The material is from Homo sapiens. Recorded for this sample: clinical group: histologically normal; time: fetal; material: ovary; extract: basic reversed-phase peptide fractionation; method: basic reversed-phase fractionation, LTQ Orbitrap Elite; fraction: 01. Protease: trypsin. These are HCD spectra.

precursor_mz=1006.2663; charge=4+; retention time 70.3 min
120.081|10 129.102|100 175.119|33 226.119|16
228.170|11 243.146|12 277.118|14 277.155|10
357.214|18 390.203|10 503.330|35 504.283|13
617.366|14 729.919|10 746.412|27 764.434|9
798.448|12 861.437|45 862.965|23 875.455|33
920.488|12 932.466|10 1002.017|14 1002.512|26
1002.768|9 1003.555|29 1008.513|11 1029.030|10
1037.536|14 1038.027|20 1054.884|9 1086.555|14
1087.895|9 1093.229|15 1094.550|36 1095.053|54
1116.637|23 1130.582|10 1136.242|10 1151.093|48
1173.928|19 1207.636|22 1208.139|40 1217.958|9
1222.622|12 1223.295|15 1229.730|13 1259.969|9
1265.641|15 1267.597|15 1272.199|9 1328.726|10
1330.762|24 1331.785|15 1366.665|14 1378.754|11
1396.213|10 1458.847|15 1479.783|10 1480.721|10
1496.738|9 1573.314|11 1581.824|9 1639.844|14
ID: KVEFLEDFGSDVNKLLNAYDEHQTLLKEQDSLKR (confident)
Molecular formula: C178H281N47O59 | Calculated monoisotopic mass: 4021.0433 Da | Intensity explained: 68% | Organism: Homo sapiens | Measured neutral mass: 4021.036 Da | Order not shown by the fragments: K1-V2, G9-D11, E28-D30, S31-K33
Identified fragments: 175.12 is y1 | 503.33 is y4 | 875.46 is y7 | 1003.56 is y8 | 1116.64 is y9 | 1229.73 is y10 | 1330.76 is y11 | 1458.85 is y12 | 729.92 is y12²⁺ | 798.45 is y13²⁺ | 862.97 is y14²⁺ | 920.49 is y15²⁺ | 1002.02 is y16²⁺ | 1037.54 is y17²⁺ | 1094.55 is y18²⁺ | 1151.09 is y19²⁺ | 1207.64 is y20²⁺ | 1328.73 is y22²⁺ | 1222.62 is y31³⁺ | 1265.64 is y32³⁺ | 228.17 is b2 | 357.21 is b3 | 504.28 is b4 | 617.37 is b5 | 746.41 is b6 | 861.44 is b7 | 1008.51 is b8 | 1267.60 is b11 | 1366.67 is b12 | 1480.72 is b13 | 1173.93 is b30³⁺ | 1029.03 is y17-NH3²⁺ | 243.15 is int NK | 277.12 is int EF | 390.20 is int EFL | 120.08 is immonium F | 1002.51 is y16²⁺ M+1 | 1095.05 is y18²⁺ M+1 | 1208.14 is y20²⁺ M+1